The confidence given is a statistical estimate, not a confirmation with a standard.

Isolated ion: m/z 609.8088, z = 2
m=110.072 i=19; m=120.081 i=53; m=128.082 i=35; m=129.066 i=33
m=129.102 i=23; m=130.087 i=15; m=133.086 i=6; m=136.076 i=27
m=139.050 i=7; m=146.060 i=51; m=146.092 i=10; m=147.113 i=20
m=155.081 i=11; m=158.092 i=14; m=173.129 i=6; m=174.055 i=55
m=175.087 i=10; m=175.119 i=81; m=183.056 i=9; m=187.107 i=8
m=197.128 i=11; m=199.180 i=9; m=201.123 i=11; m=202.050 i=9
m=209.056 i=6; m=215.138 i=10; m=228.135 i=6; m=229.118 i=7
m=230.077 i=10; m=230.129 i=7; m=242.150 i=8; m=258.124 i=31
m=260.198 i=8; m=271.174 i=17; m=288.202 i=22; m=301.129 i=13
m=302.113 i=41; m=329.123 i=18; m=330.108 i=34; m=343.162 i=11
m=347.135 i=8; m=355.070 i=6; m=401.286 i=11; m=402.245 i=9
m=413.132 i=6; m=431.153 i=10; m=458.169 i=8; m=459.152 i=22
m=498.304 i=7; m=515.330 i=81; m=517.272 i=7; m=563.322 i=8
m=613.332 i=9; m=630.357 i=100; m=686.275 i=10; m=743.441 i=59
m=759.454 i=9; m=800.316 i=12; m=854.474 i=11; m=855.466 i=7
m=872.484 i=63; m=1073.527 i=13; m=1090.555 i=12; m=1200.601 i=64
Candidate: QW[Dioxidation]EIDNLLR - 90%
Mods: dioxidation on W2 | Theoretical neutral mass: 1217.6041 Da | Precursor mass error: -0.8 ppm | Share of listed intensity explained: 49% | Cleavages seen: 8 of 8 | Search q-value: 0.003 | Precursor neutral mass: 1217.603 Da | Order not fixed by the main ion series: none
Peak labels:
630.357: y5
515.330: y4
175.119: y1
872.484: y7
743.441: y6
330.108: b2-NH3
288.202: y2
459.152: b3-NH3
329.123: b2-H2O
271.174: y2-NH3
158.092: y1-NH3
1073.527: y8-NH3
1090.555: y8
800.316: b6-H2O
854.474: y7-H2O
343.162: IDN internal
401.286: y3
201.123: ID-CO internal
230.077: DN internal
686.275: b5-H2O
613.332: y5-NH3
458.169: b3-H2O
347.135: b2
229.118: ID internal
498.304: y4-NH3
228.135: NL internal

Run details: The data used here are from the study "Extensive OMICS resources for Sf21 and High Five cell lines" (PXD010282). Species in the dataset: Spodoptera frugiperda and Trichoplusia ni. The sample: strain: Sf21; material: cells; extract: tryptic peptides, high pH reversed-phase prefractionated; method: MaxQuant Andromeda peak list, HCD FTMS. Digestion protease: trypsin. Note that fragments of known charge are reported as if singly charged.